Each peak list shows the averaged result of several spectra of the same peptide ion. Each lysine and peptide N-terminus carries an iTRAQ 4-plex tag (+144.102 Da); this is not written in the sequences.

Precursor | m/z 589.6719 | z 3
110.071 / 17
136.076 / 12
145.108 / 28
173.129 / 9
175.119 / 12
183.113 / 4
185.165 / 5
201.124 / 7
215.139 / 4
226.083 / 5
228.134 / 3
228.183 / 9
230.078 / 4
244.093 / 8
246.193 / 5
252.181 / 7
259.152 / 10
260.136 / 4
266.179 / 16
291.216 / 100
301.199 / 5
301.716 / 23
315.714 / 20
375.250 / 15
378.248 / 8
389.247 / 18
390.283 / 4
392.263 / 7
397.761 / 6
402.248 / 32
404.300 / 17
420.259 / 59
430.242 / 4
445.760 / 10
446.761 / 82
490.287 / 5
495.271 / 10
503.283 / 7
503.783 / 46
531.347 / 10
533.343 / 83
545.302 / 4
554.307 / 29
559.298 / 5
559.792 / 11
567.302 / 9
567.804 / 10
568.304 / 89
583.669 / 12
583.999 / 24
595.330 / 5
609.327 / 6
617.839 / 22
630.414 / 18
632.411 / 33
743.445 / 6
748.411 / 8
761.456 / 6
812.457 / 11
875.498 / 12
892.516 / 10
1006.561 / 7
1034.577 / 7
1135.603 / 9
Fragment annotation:
291.216,y1 +K
420.259,y2 +E
533.343,y3 +I
632.411,y4 +V
761.456,y5 +E
875.498,y6 +N
259.152,b1 +N
531.347,b2 +K
266.179,b2^2
630.414,b3 +V
315.714,b3^2
389.247,b4^2 +F
892.516,b5 +D
446.761,b5^2
1006.561,b6 +N
503.783,b6^2
1135.603,b7 +E
568.304,b7^2
617.839,b8^2 +V
402.248,y2-H2O
743.445,y5-H2O
495.271,b6-NH3^2
559.298,b7-H2O^2
559.792,b7-NH3^2
609.327,b8-NH3^2
583.669,precursor-H2O^3
583.999,precursor-NH3^3
226.083,int NE-H2O
230.078,int DN
244.093,int NE
145.108,tag ion
Candidate: NKVFDNEVIEK [0.99]
PTMs: only the fixed ones | Molecular formula: C71[13C]9H131N18[15N]3O23 | Monoisotopic mass: 1765.9940 Da | Intensity explained: 73% | Cleavages seen: 10 of 10 | Protein match: Inositol-3-phosphate synthase 1 (INO1, Q8I3Y8) | Protein positions: 176-186 | Stretches of unproven order: none

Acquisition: The sample derives from Plasmodium falciparum. Fragmentation = HCD.